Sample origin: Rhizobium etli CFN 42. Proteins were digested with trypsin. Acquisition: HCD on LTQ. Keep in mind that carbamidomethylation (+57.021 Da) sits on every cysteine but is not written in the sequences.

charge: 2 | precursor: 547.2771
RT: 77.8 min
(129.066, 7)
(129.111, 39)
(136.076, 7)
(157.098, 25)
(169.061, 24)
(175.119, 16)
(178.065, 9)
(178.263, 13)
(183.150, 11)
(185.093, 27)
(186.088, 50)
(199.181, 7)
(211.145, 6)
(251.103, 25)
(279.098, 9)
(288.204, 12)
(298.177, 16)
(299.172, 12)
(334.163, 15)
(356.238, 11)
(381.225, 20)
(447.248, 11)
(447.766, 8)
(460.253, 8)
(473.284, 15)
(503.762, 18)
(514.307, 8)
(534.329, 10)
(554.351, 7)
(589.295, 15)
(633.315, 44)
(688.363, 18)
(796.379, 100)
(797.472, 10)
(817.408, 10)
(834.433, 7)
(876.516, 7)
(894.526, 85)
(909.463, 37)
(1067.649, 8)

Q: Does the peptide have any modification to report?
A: The answer is no.

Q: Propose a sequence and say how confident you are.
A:
1) SPIYCALNR 0.99

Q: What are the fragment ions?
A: y6 = 796.38; y5 = 633.32; y7 = 909.46; b2 = 185.09; a2 = 157.10; y8²⁺ = 503.76; y1 = 175.12; b3 = 298.18; y4 = 473.28; int(ALN) = 299.17; imm. Y = 136.08

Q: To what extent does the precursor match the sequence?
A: The theoretical value, m/z 547.2766, yields a relative error of +0.9 ppm.

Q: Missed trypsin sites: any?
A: The peptide contains none.